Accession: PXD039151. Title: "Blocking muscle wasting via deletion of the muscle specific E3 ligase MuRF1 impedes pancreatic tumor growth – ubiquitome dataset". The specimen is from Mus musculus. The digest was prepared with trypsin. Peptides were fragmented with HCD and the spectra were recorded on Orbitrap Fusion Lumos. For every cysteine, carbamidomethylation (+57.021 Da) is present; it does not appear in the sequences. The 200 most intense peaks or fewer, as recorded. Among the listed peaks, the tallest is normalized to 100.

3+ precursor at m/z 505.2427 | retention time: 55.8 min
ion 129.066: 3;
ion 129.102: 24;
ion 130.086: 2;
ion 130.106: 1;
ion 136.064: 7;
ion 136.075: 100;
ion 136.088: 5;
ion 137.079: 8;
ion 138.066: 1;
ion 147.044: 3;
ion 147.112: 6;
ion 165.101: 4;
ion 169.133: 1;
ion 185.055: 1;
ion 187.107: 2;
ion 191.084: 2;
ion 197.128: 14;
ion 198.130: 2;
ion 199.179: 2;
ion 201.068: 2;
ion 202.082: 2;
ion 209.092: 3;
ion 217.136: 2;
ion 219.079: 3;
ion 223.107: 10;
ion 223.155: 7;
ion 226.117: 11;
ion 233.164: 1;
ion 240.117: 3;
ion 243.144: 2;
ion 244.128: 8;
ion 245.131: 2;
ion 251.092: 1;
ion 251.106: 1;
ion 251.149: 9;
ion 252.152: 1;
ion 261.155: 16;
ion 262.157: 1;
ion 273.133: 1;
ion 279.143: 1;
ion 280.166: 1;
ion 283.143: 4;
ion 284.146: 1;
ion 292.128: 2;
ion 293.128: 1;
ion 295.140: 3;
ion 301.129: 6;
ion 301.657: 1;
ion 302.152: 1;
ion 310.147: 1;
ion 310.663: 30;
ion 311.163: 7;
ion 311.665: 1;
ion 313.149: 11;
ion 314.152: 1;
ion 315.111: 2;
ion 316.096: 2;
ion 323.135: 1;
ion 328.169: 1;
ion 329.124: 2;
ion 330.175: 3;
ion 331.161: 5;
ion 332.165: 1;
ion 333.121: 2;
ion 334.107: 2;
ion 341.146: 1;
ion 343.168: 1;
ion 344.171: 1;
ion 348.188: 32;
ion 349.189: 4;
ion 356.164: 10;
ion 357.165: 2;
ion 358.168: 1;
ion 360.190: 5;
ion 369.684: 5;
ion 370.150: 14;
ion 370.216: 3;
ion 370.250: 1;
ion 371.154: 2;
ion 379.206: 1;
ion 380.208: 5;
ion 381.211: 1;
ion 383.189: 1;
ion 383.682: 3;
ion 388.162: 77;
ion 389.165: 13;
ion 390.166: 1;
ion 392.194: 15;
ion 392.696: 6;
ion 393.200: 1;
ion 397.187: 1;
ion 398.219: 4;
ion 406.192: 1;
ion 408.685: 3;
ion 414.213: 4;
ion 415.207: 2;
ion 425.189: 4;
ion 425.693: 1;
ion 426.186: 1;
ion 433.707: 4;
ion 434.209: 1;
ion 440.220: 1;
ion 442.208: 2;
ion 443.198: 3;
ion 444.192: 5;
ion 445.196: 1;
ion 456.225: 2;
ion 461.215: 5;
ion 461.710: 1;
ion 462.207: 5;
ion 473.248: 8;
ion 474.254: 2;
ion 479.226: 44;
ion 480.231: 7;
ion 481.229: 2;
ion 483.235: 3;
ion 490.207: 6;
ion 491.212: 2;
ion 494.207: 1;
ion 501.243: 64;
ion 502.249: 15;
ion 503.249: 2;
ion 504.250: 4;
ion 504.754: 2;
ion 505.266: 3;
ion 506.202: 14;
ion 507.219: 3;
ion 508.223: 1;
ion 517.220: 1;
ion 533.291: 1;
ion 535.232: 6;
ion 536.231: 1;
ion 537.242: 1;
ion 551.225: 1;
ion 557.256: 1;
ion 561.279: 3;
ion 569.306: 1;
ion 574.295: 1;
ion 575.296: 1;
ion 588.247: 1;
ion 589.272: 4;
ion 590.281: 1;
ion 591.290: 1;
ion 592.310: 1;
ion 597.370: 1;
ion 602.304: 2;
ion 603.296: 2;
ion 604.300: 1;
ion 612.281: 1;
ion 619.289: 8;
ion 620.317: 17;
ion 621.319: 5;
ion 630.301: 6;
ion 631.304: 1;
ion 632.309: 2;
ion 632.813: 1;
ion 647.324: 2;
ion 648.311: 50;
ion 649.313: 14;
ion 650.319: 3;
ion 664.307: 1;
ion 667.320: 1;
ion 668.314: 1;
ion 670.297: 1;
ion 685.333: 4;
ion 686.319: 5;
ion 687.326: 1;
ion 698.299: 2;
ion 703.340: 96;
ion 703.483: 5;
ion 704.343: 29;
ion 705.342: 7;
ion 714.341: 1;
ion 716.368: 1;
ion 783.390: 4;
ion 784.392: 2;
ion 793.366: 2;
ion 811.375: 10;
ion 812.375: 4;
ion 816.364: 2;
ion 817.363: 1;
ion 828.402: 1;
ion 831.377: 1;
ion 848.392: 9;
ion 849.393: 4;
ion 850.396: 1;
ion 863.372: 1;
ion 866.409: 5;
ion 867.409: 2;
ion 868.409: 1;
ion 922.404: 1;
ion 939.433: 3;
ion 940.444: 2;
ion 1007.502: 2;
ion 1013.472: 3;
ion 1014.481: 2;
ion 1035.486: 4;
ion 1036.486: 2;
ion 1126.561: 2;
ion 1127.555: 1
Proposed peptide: SYHIFYQ(-nh3)IMSNK
Est. probability: 0.75
Next best: none
Measured neutral mass: 1512.706 Da
What each peak is:
129.102 → y1-H2O+
130.086 → y1-NH3+
130.106 → y1-H2O+ isotope
136.075 → imm. Y
137.079 → imm. Y isotope
147.112 → y1+
191.084 → int MS-CO
201.068 → int MS-H2O
202.082 → int SN
217.136 → int IM-CO
219.079 → int MS
223.107 → a2+
223.155 → int HI-CO
240.117 → y4++
243.144 → y2-H2O+
244.128 → y2-NH3+
245.131 → int IM
251.149 → int HI
252.152 → int HI isotope
261.155 → y2+
262.157 → y2+ isotope
273.133 → int YH-CO
301.129 → int YH
314.152 → int IMS-H2O
315.111 → int MSN-H2O
330.175 → y3-H2O+
331.161 → y3-NH3+
332.165 → int IMS
333.121 → int MSN
343.168 → y6-H2O++
348.188 → y3+
349.189 → y3+ isotope
356.164 → int Q(-nh3)IM
357.165 → int Q(-nh3)IM isotope
370.150 → b3-H2O+
371.154 → b3-H2O+ isotope
388.162 → b3+
389.165 → b3+ isotope
390.166 → b3+ 2nd isotope
397.187 → b6-H2O++
398.219 → int HIF
406.192 → b6++
414.213 → int YHI
425.189 → y7-NH3++
425.693 → y7-NH3++ isotope
433.707 → y7++
434.209 → y7++ isotope
461.215 → y4-H2O+
461.710 → b7++
473.248 → a4+
474.254 → a4+ isotope
479.226 → y4+
480.231 → y4+ isotope
483.235 → b4-H2O+
501.243 → b4+
502.249 → b4+ isotope
503.249 → b4+ 2nd isotope
561.279 → int YHIF
574.295 → y5-H2O+
575.296 → y5-H2O+ isotope
592.310 → y5+
620.317 → a5+
621.319 → a5+ isotope
630.301 → b5-H2O+
631.304 → b5-H2O+ isotope
632.309 → y10++
632.813 → y10++ isotope
648.311 → b5+
649.313 → b5+ isotope
650.319 → b5+ 2nd isotope
685.333 → y6-H2O+
686.319 → y6-NH3+
687.326 → y6-NH3+ isotope
703.340 → y6+
704.343 → y6+ isotope
705.342 → y6+ 2nd isotope
793.366 → b6-H2O+
811.375 → b6+
812.375 → b6+ isotope
848.392 → y7-H2O+
849.393 → y7-H2O+ isotope
850.396 → y7-H2O+ 2nd isotope
866.409 → y7+
867.409 → y7+ isotope
868.409 → y7+ 2nd isotope
922.404 → b7+
1007.502 → a8+
1013.472 → y8+
1014.481 → y8+ isotope
1035.486 → b8+
1036.486 → b8+ isotope
1126.561 → y9+
1127.555 → y9+ isotope